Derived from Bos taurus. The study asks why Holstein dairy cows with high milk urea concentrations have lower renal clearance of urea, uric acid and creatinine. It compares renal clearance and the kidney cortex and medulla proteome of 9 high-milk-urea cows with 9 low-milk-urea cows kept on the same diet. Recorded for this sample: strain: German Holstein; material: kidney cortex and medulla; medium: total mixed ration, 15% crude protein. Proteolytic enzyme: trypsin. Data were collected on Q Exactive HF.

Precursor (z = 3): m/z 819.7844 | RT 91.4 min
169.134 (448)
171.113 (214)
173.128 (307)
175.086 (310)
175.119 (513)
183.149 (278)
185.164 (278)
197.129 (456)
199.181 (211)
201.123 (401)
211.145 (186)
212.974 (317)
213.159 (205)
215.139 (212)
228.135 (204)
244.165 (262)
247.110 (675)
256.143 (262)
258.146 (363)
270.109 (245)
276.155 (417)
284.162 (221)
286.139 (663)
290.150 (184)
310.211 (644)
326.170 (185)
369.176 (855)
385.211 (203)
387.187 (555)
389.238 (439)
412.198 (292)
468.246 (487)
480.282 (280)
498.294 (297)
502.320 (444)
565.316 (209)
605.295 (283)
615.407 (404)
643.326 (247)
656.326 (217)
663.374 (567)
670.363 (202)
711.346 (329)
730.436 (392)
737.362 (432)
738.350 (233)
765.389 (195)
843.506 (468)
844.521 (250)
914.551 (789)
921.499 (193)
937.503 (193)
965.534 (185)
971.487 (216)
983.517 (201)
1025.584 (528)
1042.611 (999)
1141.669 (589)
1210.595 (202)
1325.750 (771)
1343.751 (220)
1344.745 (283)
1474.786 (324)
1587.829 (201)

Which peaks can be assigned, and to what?
276.155 → y2 +EK
389.238 → y3 +L
502.320 → y4 +I
615.407 → y5 +I
730.436 → y6 +D
843.506 → y7 +L
914.551 → y8 +A
1042.611 → y9 +Q
1141.669 → y10 +V
1474.786 → y12 +M(ox)W
286.139 → b3 +DGL
387.187 → b4 +T
1025.584 → y9-NH3
369.176 → b4-H2O
468.246 → b5-H2O
656.326 → b7-H2O
965.534 → b10-H2O
258.146 → a3
284.162 → SPV internal
310.211 → PVL internal
643.326 → PVLM(ox)W internal

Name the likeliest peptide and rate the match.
{"DGLTVTSPVLM(ox)WVQALDIILEK": 0.98}